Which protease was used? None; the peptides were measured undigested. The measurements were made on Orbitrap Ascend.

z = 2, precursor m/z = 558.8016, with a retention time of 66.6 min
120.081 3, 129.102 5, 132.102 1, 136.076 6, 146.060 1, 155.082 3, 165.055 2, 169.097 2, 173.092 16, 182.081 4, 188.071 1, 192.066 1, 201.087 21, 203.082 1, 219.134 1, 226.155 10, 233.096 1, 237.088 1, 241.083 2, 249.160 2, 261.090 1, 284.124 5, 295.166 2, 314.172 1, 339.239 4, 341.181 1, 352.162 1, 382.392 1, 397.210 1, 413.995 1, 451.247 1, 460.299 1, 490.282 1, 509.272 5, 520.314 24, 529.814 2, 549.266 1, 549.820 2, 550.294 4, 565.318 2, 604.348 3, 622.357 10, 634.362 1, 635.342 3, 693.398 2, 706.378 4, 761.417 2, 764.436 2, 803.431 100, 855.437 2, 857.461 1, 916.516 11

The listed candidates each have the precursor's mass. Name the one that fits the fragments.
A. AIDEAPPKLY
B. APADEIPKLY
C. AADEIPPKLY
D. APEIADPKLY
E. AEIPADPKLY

Option E: AEIPADPKLY.

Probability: 0.99
Labelled peaks: 136.076 [immonium Y] | 169.097 [int(PA)] | 173.092 [a2] | 182.081 [y1] | 201.087 [b2] | 226.155 [int(PK)] | 284.124 [int(PAD)] | 295.166 [y2] | 314.172 [b3] | 339.239 [int(PKL)] | 341.181 [int(DPK)] | 397.210 [int(IPAD)] | 509.272 [int(PADPK)] | 520.314 [y4] | 622.357 [int(PADPKL)] | 635.342 [y5] | 706.378 [y6] | 803.431 [y7] | 916.516 [y8]